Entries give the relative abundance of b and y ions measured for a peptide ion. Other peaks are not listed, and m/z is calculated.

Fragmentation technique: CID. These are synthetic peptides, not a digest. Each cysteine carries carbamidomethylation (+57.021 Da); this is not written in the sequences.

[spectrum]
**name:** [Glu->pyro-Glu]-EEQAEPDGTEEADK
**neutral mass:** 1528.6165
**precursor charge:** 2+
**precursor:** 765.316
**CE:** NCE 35
| m/e | Abundance | Ion |
| ----- | ----- | ----- |
| 241.082 | 10 | b2+ |
| 369.140 | 230 | b3+ |
| 440.178 | 210 | b4+ |
| 569.220 | 310 | b5+ |
| 591.262 | 10 | y5+ |
| 645.278 | 20 | y12++ |
| 749.331 | 10 | y7+ |
| 961.411 | 999 | y9+ |
| 1090.453 | 60 | y10+ |
| 1161.491 | 10 | y11+ |

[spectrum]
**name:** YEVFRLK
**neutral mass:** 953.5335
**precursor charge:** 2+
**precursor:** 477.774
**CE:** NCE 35
| m/e | Abundance | Ion |
| ----- | ----- | ----- |
| 147.113 | 20 | y1+ |
| 260.197 | 20 | y2+ |
| 293.113 | 490 | b2+ |
| 331.721 | 130 | y5++ |
| 392.182 | 70 | b3+ |
| 396.242 | 80 | y6++ |
| 416.298 | 60 | y3+ |
| 563.366 | 380 | y4+ |
| 662.435 | 999 | y5+ |
| 695.351 | 50 | b5+ |
| 791.477 | 90 | y6+ |
| 808.435 | 100 | b6+ |

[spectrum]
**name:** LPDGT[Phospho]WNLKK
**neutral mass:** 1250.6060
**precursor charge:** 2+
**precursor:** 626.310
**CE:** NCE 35
| m/e | Abundance | Ion |
| ----- | ----- | ----- |
| 211.144 | 30 | b2+ |
| 275.208 | 60 | y2+ |
| 326.171 | 110 | b3+ |
| 344.711 | 10 | y5++ |
| 383.193 | 30 | b4+ |
| 388.292 | 60 | y3+ |
| 435.218 | 10 | y6++ |
| 463.728 | 170 | y7++ |
| 502.335 | 60 | y4+ |
| 521.242 | 719 | y8++ |
| 553.258 | 40 | b9++ |
| 564.207 | 120 | b5+ |
| 569.768 | 999 | y9++ |
| 688.414 | 200 | y5+ |
| 750.286 | 10 | b6+ |
| 864.329 | 80 | b7+ |
| 869.428 | 30 | y6+ |
| 926.450 | 130 | y7+ |
| 977.413 | 470 | b8+ |
| 1041.476 | 100 | y8+ |
| 1105.508 | 110 | b9+ |
| 1138.529 | 20 | y9+ |

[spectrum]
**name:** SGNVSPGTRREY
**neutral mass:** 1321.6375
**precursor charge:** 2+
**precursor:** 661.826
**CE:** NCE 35
| m/e | Abundance | Ion |
| ----- | ----- | ----- |
| 259.104 | 140 | b3+ |
| 311.124 | 70 | y2+ |
| 358.172 | 70 | b4+ |
| 428.717 | 105 | b9++ |
| 439.728 | 123 | y7++ |
| 445.204 | 53 | b5+ |
| 467.225 | 70 | y3+ |
| 483.244 | 123 | y8++ |
| 506.768 | 280 | b10++ |
| 532.778 | 88 | y9++ |
| 542.257 | 53 | b6+ |
| 571.289 | 999 | b11++ |
| 589.799 | 105 | y10++ |
| 599.278 | 35 | b7+ |
| 618.310 | 70 | y11++ |
| 623.326 | 70 | y4+ |
| 856.427 | 70 | b9+ |
| 878.448 | 88 | y7+ |
| 965.480 | 53 | y8+ |
| 1012.528 | 175 | b10+ |
| 1064.548 | 18 | y9+ |

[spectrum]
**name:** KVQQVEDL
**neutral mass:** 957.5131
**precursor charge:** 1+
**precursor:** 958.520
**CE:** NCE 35
| m/e | Abundance | Ion |
| ----- | ----- | ----- |
| 356.229 | 150 | b3+ |
| 484.288 | 50 | b4+ |
| 583.356 | 360 | b5+ |
| 603.298 | 40 | y5+ |
| 712.399 | 290 | b6+ |
| 731.357 | 70 | y6+ |
| 827.426 | 999 | b7+ |
| 830.425 | 50 | y7+ |

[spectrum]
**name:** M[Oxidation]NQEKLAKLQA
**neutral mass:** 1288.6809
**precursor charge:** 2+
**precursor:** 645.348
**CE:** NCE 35
| m/e | Abundance | Ion |
| ----- | ----- | ----- |
| 218.114 | 118 | y2+ |
| 262.086 | 88 | b2+ |
| 331.198 | 235 | y3+ |
| 386.258 | 59 | y7++ |
| 390.144 | 176 | b3+ |
| 459.293 | 382 | y4+ |
| 480.253 | 88 | b8++ |
| 514.809 | 118 | y9++ |
| 519.187 | 353 | b4+ |
| 530.330 | 353 | y5+ |
| 536.795 | 323 | b9++ |
| 571.830 | 88 | y10++ |
| 600.824 | 999 | b10++ |
| 760.366 | 264 | b6+ |
| 771.509 | 264 | y7+ |
| 831.403 | 558 | b7+ |
| 900.551 | 176 | y8+ |
| 959.498 | 470 | b8+ |
| 1028.610 | 88 | y9+ |
| 1072.582 | 500 | b9+ |

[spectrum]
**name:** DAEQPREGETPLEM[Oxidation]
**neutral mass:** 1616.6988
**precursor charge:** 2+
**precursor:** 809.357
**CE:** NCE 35
| m/e | Abundance | Ion |
| ----- | ----- | ----- |
| 295.096 | 50 | y2+ |
| 316.114 | 70 | b3+ |
| 408.180 | 30 | y3+ |
| 444.173 | 80 | b4+ |
| 505.233 | 789 | y4+ |
| 506.720 | 10 | b9++ |
| 557.244 | 10 | b10++ |
| 587.774 | 60 | y10++ |
| 605.770 | 30 | b11++ |
| 606.280 | 280 | y5+ |
| 651.803 | 200 | y11++ |
| 662.312 | 70 | b12++ |
| 697.326 | 60 | b6+ |
| 716.325 | 130 | y12++ |
| 726.834 | 390 | b13++ |
| 735.323 | 30 | y6+ |
| 751.843 | 230 | y13++ |
| 792.344 | 200 | y7+ |
| 826.369 | 90 | b7+ |
| 883.390 | 40 | b8+ |
| 921.387 | 40 | y8+ |
| 1012.433 | 300 | b9+ |
| 1077.488 | 20 | y9+ |
| 1113.481 | 999 | b10+ |
| 1174.541 | 509 | y10+ |
| 1302.599 | 30 | y11+ |
| 1323.618 | 170 | b12+ |
| 1452.660 | 140 | b13+ |

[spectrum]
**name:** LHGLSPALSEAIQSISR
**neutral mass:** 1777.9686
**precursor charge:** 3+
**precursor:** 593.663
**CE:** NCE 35
| m/e | Abundance | Ion |
| ----- | ----- | ----- |
| 175.119 | 40 | y1+ |
| 251.150 | 20 | b2+ |
| 262.151 | 310 | y2+ |
| 295.666 | 40 | y5++ |
| 352.208 | 50 | y6++ |
| 375.235 | 230 | y3+ |
| 387.727 | 30 | y7++ |
| 395.235 | 70 | b8++ |
| 421.256 | 10 | b4+ |
| 438.751 | 100 | b9++ |
| 452.248 | 20 | y8++ |
| 462.267 | 519 | y4+ |
| 495.764 | 100 | y9++ |
| 503.272 | 170 | b10++ |
| 508.288 | 40 | b5+ |
| 538.790 | 919 | b11++ |
| 552.306 | 30 | y10++ |
| 587.825 | 10 | y11++ |
| 636.351 | 20 | y12++ |
| 659.362 | 999 | b13++ |
| 676.378 | 50 | b7+ |
| 679.867 | 20 | y13++ |
| 702.878 | 280 | b14++ |
| 703.410 | 539 | y6+ |
| 736.409 | 40 | y14++ |
| 759.420 | 719 | b15++ |
| 764.920 | 40 | y15++ |
| 774.447 | 240 | y7+ |
| 789.462 | 160 | b8+ |
| 802.936 | 589 | b16++ |
| 876.494 | 40 | b9+ |
| 903.489 | 50 | y8+ |
| 990.521 | 30 | y9+ |
| 1005.536 | 40 | b10+ |
| 1076.573 | 120 | b11+ |
| 1189.658 | 30 | b12+ |